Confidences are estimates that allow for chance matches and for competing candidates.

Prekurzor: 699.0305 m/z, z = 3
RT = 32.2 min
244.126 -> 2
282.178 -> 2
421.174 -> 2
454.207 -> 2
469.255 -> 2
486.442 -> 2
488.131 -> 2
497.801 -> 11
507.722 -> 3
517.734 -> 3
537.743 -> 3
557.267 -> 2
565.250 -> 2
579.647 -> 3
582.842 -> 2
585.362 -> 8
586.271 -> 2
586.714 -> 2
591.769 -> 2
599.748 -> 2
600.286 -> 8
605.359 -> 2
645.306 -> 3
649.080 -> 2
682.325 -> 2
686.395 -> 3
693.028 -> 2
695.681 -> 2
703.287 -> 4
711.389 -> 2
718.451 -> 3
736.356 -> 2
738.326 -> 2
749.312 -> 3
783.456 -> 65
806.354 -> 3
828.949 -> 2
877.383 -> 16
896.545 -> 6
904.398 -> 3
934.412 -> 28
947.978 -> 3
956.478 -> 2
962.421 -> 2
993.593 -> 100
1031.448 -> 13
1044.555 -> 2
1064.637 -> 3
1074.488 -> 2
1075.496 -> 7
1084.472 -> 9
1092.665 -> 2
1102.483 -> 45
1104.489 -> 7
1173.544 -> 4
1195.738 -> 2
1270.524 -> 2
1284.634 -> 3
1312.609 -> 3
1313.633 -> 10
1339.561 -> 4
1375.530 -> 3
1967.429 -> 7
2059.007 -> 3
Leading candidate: SDVHYFGAGPAPLPTPVLEK, 0.99
PTMs: none
Elemental formula: C98H147N23O28
Calculated monoisotopic mass: 2094.0786 Da
Mass error: -4.3 ppm
Cleavages seen: 11 of 19
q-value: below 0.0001
From protein: phosphoserine transaminase (PDIGIT_LOCUS7064, A0A9W4XQR0)
Residues: 5-24
Taxon: Periconia digitata
Order not fixed by the main ion series: S1-H4, Y5-F6, P16-K20
Fragment ions:
993.59  y9+
783.46  y7+
1102.48  b11+
934.41  b9+
877.38  b8+
1031.45  b10+
1084.47  b11-H2O+
585.36  y5+
600.29  b12++
896.55  y8+
749.31  b6+
1064.64  y10+
686.40  y6+
1312.61  b13+
806.35  b7+
1284.63  a13+
605.36  PLPTPV internal
693.03  precursor-H2O+++
1074.49  a11+
828.95  y16++
282.18  APL internal

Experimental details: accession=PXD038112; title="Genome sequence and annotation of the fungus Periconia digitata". The sample was obtained from Periconia digitata. Sample details: strain: Y3 (CNCM I-4278); material: mycelium. Digestion protease: trypsin. The instrument used was timsTOF Pro.